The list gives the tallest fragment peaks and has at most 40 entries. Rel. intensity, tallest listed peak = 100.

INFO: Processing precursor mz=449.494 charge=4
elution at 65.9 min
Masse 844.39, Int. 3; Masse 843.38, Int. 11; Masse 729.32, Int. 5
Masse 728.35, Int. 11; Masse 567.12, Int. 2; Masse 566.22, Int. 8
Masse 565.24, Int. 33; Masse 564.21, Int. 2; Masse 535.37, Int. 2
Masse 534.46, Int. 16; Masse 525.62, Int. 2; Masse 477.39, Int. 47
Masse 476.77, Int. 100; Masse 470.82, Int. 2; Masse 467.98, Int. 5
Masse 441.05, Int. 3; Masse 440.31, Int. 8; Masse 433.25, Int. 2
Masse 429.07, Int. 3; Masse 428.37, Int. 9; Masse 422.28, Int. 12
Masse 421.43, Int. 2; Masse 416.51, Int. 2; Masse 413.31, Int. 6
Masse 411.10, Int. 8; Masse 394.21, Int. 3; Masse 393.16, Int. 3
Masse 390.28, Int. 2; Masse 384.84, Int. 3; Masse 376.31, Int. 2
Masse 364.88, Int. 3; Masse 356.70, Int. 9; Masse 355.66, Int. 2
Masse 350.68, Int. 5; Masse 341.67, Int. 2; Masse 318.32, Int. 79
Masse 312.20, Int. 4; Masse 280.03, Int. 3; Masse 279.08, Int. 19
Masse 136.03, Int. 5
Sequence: [TMT6plex]-YGDYDPSVHK[TMT6plex]R
Conf.: 0.99
Mods: a TMT 6/10/11-plex tag on the N-terminus and a TMT 6/10/11-plex tag on K10; Bond coverage: 6 of 10; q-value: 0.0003; Source protein: Merlin (NF2, P35240); Position in protein: 150-160; Measured neutral mass: 1793.947 Da; Order not shown by the fragments: G2-D3, V8-R11
Ion assignments:
imm Y 136.03
y6+++ 318.32
y7+++ 356.70
y4++ 384.84
b1 393.16
y8+++ 411.10
b5-H2O++ 413.31
b5++ or a2 422.28
y5++ 428.37
y6++ 476.77
y7++ 534.46
b3 565.24
b3 13C 566.22
b4 728.35
b4 13C 729.32
b5 843.38
b5 13C 844.39

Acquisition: Sample organism: Homo sapiens. The study used BioID2 proximity labeling in intact cells to find proteins that selectively interact with the GTP-bound (active) form of Gαi1. Biotinylated proteins from cells expressing BioID2-tagged Gαi1 constructs, including a constitutively active mutant, were compared by TMT 10-plex quantitative proteomics. All conditions are multiplexed in one pooled, fractionated sample. Digest: trypsin. Instrument used: Orbitrap Fusion. Fragmentation used: CID. The fragment scans are low resolution (about ±0.5 m/z).